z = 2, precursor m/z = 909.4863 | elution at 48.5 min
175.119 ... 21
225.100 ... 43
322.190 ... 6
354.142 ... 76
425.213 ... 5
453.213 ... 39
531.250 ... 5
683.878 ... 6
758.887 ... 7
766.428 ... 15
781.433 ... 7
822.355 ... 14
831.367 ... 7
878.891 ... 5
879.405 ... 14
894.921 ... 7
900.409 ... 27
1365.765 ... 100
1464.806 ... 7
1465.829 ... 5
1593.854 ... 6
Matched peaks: 175.119 y_1+ +R; 766.428 y_7+; 1365.765 y_12+; 1464.806 y_13+ +V; 1593.854 y_14+ +E; 225.100 b_2+ +SH; 354.142 b_3+ +E; 453.213 b_4+ +V; 425.213 a_4+
Suggested sequence: SHEVPFILEHGQIVGR
Probability: 0.90
Modifications: none
Molecular formula: C82H128N24O23
Theoretical neutral mass: 1816.9584 Da
Mass error: -0.2 ppm
Explained intensity: 74%
Cleavages seen: 5 of 15
Organism: Brucella abortus
Measured neutral mass: 1816.958 Da

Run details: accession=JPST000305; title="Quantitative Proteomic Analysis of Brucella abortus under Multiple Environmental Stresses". Species of origin: Brucella abortus. The sample: strain: 104-M; material: cells. The sample was digested using trypsin. The peptides were measured on Q Exactive.